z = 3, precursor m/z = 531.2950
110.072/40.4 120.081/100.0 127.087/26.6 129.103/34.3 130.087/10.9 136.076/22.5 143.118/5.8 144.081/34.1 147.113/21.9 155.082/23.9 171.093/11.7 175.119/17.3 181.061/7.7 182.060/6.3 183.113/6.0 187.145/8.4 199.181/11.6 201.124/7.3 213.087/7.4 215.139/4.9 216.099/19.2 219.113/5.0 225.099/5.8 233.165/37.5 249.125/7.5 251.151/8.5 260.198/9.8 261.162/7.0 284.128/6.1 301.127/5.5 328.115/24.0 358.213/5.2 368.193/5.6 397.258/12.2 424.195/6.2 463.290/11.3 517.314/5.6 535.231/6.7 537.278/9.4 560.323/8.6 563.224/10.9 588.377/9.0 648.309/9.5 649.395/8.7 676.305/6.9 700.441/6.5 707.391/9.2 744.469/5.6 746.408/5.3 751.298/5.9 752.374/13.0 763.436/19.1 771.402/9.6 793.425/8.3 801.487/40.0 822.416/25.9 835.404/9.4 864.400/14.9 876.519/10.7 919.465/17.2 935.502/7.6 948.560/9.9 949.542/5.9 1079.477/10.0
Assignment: GPEFATIINSVTSKK
Match confidence: confident
PTMs: none
Chemical formula: C71H118N18O23
Precursor error: +0.9 ppm
Explained intensity: 31%
Bond coverage: 7 of 14
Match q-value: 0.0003
Observed mass: 1590.863 Da
Annotation:
110.072/40.4[none] 120.081/100.0[Imm-F] 127.087/26.6[a2] 129.103/34.3[y1-H2O] 130.087/10.9[y1-NH3] 136.076/22.5[none] 143.118/5.8[none] 144.081/34.1[none] 147.113/21.9[y1] 155.082/23.9[b2] 171.093/11.7[none] 175.119/17.3[none] 181.061/7.7[none] 182.060/6.3[none] 183.113/6.0[none] 187.145/8.4[none] 199.181/11.6[none] 201.124/7.3[none] 213.087/7.4[none] 215.139/4.9[none] 216.099/19.2[none] 219.113/5.0[none] 225.099/5.8[none] 233.165/37.5[none] 249.125/7.5[none] 251.151/8.5[none] 260.198/9.8[none] 261.162/7.0[none] 284.128/6.1[b3] 301.127/5.5[none] 328.115/24.0[none] 358.213/5.2[none] 368.193/5.6[none] 397.258/12.2[none] 424.195/6.2[none] 463.290/11.3[y4] 517.314/5.6[none] 535.231/6.7[none] 537.278/9.4[none] 560.323/8.6[none] 563.224/10.9[none] 588.377/9.0[none] 648.309/9.5[none] 649.395/8.7[y6] 676.305/6.9[none] 700.441/6.5[none] 707.391/9.2[none] 744.469/5.6[none] 746.408/5.3[y7-NH3] 751.298/5.9[none] 752.374/13.0[none] 763.436/19.1[y7] 771.402/9.6[none] 793.425/8.3[none] 801.487/40.0[none] 822.416/25.9[none] 835.404/9.4[none] 864.400/14.9[none] 876.519/10.7[y8] 919.465/17.2[none] 935.502/7.6[none] 948.560/9.9[none] 949.542/5.9[none] 1079.477/10.0[none]

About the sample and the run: Digested with trypsin. Spectra were acquired by HCD fragmentation.